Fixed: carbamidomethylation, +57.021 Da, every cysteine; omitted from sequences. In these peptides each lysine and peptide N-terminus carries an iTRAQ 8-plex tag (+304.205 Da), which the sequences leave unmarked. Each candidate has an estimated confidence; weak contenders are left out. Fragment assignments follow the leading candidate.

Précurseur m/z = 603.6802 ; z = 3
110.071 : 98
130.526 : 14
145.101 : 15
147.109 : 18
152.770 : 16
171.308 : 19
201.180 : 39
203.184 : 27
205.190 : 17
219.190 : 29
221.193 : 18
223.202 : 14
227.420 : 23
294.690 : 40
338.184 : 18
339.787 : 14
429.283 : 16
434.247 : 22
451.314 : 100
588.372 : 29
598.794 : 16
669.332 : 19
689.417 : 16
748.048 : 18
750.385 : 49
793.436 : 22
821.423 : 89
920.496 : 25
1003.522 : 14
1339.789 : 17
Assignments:
mz,ion
451.314,y1 +K
588.372,y2 +H
294.690,y2^2
689.417,y3 +T
434.247,b1 +E
750.385,b5
821.423,b6 +A
920.496,b7 +V
1003.522,b8-H2O
110.071,immonium H
Peptide call: ETTGGAVTVTHK
Conf.: almost certain
Modified residues: only the fixed ones | Formula: C64[13C]14H133N21[15N]2O25 | Calculated mass: 1808.0253 Da | Precursor error: -3.6 ppm | Order not shown by the fragments: T2-G5, T8-V9

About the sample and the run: Sample from Capra hircus. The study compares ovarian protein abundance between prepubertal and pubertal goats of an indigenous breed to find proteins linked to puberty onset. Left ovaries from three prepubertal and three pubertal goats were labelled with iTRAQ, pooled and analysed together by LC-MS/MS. Sample conditions: strain: Anhui white goat; material: ovary; itraq mix: prepubertal and pubertal ovaries. Proteolytic enzyme: trypsin. Run on Q Exactive HF.